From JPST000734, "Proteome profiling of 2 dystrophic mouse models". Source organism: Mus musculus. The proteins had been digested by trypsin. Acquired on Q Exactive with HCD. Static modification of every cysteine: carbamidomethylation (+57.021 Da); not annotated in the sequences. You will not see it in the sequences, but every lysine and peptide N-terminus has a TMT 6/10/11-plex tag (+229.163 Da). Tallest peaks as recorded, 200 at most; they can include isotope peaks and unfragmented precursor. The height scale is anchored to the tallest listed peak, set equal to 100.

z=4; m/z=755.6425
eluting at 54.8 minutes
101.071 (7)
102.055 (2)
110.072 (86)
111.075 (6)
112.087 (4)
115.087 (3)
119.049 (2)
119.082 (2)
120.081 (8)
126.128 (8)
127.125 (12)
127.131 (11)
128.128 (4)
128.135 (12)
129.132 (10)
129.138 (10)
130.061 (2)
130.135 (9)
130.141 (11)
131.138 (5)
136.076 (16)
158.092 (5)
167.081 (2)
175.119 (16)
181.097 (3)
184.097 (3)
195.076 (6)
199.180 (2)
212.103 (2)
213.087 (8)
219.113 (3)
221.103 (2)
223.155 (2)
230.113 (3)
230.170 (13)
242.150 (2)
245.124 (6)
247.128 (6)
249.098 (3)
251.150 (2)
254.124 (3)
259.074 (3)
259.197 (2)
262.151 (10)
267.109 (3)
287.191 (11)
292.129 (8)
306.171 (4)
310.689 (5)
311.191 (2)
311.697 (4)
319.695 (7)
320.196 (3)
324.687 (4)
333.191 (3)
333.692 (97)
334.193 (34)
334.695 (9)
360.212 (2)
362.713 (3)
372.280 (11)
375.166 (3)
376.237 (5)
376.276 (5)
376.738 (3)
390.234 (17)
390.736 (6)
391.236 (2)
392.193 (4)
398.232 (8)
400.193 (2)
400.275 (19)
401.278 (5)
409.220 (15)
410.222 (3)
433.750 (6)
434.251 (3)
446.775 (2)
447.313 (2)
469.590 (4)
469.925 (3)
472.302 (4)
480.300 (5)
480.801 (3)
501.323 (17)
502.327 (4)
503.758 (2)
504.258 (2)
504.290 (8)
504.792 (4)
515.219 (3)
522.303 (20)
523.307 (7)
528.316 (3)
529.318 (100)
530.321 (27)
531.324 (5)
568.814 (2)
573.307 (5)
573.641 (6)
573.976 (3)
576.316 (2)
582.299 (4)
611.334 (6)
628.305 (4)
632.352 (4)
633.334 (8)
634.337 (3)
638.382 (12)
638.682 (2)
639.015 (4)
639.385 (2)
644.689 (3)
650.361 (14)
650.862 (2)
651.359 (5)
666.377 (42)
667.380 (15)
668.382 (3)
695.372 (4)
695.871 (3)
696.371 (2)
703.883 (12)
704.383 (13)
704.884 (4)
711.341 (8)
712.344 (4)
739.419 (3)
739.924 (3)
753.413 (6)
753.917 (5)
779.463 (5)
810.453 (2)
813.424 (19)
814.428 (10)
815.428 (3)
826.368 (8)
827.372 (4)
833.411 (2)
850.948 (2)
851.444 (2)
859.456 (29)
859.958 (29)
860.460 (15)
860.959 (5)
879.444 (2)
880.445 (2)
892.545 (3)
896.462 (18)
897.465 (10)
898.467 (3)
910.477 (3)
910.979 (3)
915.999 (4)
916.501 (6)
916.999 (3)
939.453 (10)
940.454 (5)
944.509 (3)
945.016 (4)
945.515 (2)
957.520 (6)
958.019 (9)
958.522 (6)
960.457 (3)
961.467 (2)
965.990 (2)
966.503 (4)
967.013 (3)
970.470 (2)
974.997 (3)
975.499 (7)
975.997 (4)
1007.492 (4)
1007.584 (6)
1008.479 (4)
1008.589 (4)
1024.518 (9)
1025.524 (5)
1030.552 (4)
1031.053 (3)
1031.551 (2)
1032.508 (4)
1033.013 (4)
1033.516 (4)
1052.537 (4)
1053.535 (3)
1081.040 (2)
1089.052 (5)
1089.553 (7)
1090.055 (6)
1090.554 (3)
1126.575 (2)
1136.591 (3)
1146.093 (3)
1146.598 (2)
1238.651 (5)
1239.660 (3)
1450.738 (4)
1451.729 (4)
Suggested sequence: GLEHLLDENRVPDLTQM(ox)YQLFSR
Probability correct: 0.99
Modifications: oxidation on M17
Formula: C130[13C]4H212N35[15N]O41S
Bond coverage: 20 of 22
Taxon: Mus musculus
Residues the ladder does not order: N9-R10, P12-D13
Annotated peaks:
- 101.071: immonium Q
- 102.055: immonium E
- 110.072: immonium H
- 111.075: immonium H 13C
- 112.087: immonium R-NH3
- 120.081: immonium F
- 126.128: tag reporter
- 127.125: tag reporter
- 127.131: tag reporter
- 128.128: tag reporter
- 128.135: tag reporter
- 129.132: tag reporter
- 129.138: tag reporter
- 130.135: tag reporter
- 130.141: tag reporter
- 131.138: tag reporter
- 136.076: immonium Y
- 158.092: y1-NH3
- 175.119: y1
- 212.103: internal TQ-H2O
- 213.087: internal PD
- 223.155: internal HL-CO
- 230.113: internal TQ
- 230.170: intact tag
- 242.150: internal QL
- 245.124: y2-NH3
- 249.098: internal EH-H2O
- 251.150: internal HL
- 259.197: a1
- 262.151: y2
- 267.109: internal EH
- 287.191: b1
- 292.129: internal YQ
- 324.687: b4-H2O²⁺
- 333.692: b4²⁺
- 334.193: b4²⁺ 13C
- 334.695: b4²⁺ 13C2
- 372.280: a2
- 390.234: b5²⁺
- 390.736: b5²⁺ 13C
- 391.236: b5²⁺ 13C2
- 392.193: y3-NH3
- 400.193: internal ENR
- 400.275: b2
- 401.278: b2 13C
- 409.220: y3
- 410.222: y3 13C
- 446.775: b6²⁺
- 469.590: b10³⁺
- 469.925: b10³⁺ 13C
- 501.323: a3
- 502.327: a3 13C
- 504.290: b7²⁺
- 504.792: b7²⁺ 13C
- 515.219: internal DENR
- 522.303: y4
- 523.307: y4 13C
- 529.318: b3
- 530.321: b3 13C
- 531.324: b3 13C2
- 568.814: b8²⁺
- 573.307: b13³⁺
- 573.641: b13³⁺ 13C
- 573.976: b13³⁺ 13C2
- 632.352: y5-H2O
- 633.334: y5-NH3
- 634.337: y5-NH3 13C
- 638.382: a4
- 639.385: a4 13C
- 644.689: b15³⁺
- 650.361: y5
- 651.359: y5 13C
- 666.377: b4
- 667.380: b4 13C
- 668.382: b4 13C2
- 695.372: b10-NH3²⁺
- 695.871: b10-NH3²⁺ 13C
- 696.371: b10-NH3²⁺ 13C2
- 703.883: b10²⁺
- 704.383: b10²⁺ 13C
- 704.884: b10²⁺ 13C2
- 753.413: b11²⁺
- 753.917: b11²⁺ 13C
- 779.463: b5
- 813.424: y6
- 814.428: y6 13C
- 815.428: y6 13C2
- 850.948: b13-NH3²⁺
- 851.444: b13-NH3²⁺ 13C
- 859.456: b13²⁺
- 859.958: b13²⁺ 13C
- 860.460: b13²⁺ 13C2
- 860.959: b13²⁺ 13C3
- 892.545: b6
- 896.462: y7-CH4SO
- 897.465: y7-CH4SO 13C
- 898.467: y7-CH4SO 13C2
- 915.999: b14²⁺
- 916.501: b14²⁺ 13C
- 916.999: b14²⁺ 13C2
- 957.520: b15-H2O²⁺
- 958.019: b15-H2O²⁺ 13C
- 958.522: b15-H2O²⁺ 13C2
- 960.457: y7
- 961.467: y7 13C
- 1024.518: y8-CH4SO
- 1025.524: y8-CH4SO 13C
- 1030.552: b16²⁺
- 1031.053: b16²⁺ 13C
- 1031.551: b16²⁺ 13C2
- 1238.651: y10-CH4SO
- 1239.660: y10-CH4SO 13C
- 1450.738: y12-CH4SO
- 1451.729: y12-CH4SO 13C